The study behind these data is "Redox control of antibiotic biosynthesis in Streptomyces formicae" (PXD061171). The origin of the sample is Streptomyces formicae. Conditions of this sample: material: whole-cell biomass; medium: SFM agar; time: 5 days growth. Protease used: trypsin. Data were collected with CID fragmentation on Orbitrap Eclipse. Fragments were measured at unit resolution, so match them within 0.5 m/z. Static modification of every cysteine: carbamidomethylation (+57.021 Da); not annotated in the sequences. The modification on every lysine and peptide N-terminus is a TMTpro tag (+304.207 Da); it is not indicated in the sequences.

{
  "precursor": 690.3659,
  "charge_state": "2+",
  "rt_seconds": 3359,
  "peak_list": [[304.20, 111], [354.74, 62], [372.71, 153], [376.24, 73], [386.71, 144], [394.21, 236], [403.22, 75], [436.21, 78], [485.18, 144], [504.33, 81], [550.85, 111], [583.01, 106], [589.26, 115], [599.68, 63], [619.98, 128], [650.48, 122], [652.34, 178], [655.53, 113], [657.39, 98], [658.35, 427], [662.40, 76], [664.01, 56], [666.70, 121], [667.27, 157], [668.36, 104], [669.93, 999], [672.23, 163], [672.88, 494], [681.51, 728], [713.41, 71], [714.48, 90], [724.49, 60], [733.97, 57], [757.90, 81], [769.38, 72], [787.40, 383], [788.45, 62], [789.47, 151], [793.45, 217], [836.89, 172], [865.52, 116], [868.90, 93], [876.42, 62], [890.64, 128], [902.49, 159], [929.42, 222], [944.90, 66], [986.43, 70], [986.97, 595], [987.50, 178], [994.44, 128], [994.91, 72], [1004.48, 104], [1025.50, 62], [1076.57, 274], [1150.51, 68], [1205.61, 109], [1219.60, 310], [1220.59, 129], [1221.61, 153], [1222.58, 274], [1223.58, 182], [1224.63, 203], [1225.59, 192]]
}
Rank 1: AQWVTGEER 99%
Modifications: only the fixed ones
Formula: C54[13C]7H95N15[15N]2O19
Calculated mass: 1378.7166 Da
Mass error: +0.5 ppm
Matched intensity: 23%
Bond coverage: 6 of 8
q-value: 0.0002
Protein match: Signal peptidase I (KY5_8039, A0A291QNC7)
Protein's organism: Streptomyces formicae
Observed mass: 1378.717 Da
Peaks accounted for: 304.20 y2, 376.24 b1, 504.33 b2, 662.40 a3, 672.23 b3-H2O or y6-H2O, 681.51 precursor-H2O²⁺, 789.47 b4, 876.42 y7, 890.64 b5, 929.42 b6-H2O, 986.43 y8-H2O, 987.50 y8-NH3, 1004.48 y8, 1076.57 b7, 1205.61 b8